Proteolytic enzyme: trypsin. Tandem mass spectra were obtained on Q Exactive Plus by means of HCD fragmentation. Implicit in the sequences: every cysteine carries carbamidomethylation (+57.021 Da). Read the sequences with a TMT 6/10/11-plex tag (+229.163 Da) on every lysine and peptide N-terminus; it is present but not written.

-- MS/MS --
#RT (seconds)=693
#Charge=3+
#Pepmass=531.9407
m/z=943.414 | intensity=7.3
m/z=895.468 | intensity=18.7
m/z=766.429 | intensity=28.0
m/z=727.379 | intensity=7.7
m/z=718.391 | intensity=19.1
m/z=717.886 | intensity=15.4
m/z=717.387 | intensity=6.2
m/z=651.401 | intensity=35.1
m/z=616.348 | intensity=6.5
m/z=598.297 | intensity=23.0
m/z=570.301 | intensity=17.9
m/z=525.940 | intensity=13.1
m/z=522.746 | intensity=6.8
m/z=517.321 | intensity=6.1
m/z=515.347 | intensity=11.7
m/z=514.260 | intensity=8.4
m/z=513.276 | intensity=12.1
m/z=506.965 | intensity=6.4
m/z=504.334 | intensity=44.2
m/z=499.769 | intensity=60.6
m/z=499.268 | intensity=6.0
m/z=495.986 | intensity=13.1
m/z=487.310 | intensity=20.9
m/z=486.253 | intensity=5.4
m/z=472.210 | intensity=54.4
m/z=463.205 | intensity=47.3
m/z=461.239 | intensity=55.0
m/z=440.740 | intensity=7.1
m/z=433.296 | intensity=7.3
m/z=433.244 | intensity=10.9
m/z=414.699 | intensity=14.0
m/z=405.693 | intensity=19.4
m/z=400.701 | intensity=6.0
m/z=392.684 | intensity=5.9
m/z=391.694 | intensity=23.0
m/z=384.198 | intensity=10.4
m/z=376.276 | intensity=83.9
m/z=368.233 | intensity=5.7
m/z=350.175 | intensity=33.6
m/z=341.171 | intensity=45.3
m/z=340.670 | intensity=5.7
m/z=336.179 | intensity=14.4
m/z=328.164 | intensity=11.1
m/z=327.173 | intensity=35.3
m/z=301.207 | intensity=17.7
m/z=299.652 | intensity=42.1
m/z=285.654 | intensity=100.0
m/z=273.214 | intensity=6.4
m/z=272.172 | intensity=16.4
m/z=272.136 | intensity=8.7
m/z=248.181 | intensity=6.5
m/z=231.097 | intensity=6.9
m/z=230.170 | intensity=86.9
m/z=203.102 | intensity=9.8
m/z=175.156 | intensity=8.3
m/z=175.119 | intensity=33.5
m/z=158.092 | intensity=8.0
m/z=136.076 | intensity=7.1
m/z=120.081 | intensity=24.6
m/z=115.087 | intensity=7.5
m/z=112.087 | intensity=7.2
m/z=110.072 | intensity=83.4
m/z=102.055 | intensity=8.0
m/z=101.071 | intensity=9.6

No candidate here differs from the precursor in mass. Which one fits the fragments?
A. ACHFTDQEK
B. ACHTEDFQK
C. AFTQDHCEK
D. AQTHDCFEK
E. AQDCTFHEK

B - ACHTEDFQK.

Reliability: very high, 99%
Annotation: 230.170 -> cleaved tag, 376.276 -> y1, 110.072 -> imm. H, 461.239 -> b2, 472.210 -> b6++, 463.205 -> b6-H2O++, 341.171 -> b4-H2O++, 504.334 -> y2, 299.652 -> b3++, 651.401 -> y3, 350.175 -> b4++, 766.429 -> y4, 120.081 -> imm. F, 598.297 -> b3, 487.310 -> y2-NH3, 405.693 -> b5-H2O++, 895.468 -> y5, 570.301 -> a3, 301.207 -> b1, 414.699 -> b5++, 525.940 -> p-H2O+++, 433.244 -> a2, 203.102 -> TE-CO internal, 101.071 -> imm. Q, 102.055 -> imm. E, 943.414 -> b6, 231.097 -> TE internal, 273.214 -> a1